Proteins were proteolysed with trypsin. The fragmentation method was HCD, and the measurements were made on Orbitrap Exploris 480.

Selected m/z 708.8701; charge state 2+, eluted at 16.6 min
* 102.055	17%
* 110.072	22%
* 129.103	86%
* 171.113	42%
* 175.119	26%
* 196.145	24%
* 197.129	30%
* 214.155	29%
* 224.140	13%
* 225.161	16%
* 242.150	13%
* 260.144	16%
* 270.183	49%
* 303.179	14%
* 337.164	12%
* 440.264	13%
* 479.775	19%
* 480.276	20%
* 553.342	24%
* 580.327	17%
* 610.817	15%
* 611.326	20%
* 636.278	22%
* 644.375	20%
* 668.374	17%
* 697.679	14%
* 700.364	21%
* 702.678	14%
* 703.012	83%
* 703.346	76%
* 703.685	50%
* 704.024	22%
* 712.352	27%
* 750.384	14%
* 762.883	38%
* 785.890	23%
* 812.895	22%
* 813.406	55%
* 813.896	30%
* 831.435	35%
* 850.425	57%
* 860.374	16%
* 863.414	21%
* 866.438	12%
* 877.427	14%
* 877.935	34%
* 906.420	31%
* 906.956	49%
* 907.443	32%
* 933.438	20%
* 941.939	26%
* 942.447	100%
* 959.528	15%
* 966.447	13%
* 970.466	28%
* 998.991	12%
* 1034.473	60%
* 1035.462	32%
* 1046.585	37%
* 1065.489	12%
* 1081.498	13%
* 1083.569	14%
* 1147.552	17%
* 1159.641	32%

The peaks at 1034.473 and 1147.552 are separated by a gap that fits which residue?
A gap of 113.079 fits leucine or isoleucine (L/I), residue mass 113.084.

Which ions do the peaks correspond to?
[(171.113, "b2+"), (175.119, "y1+"), (270.183, "b3+"), (303.179, "y3+"), (636.278, "y6+"), (700.364, "precursor-NH3++"), (906.420, "y9+"), (1034.473, "y11+"), (1147.552, "y12+")]

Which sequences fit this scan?
VAVLGAGNVAM(ox)DGAR (confidence 0.99)

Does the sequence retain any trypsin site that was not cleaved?
There are none.

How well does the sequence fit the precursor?
Referenced to the computed m/z of 708.8668, the error is +4.6 ppm.

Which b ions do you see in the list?
b2 and b3.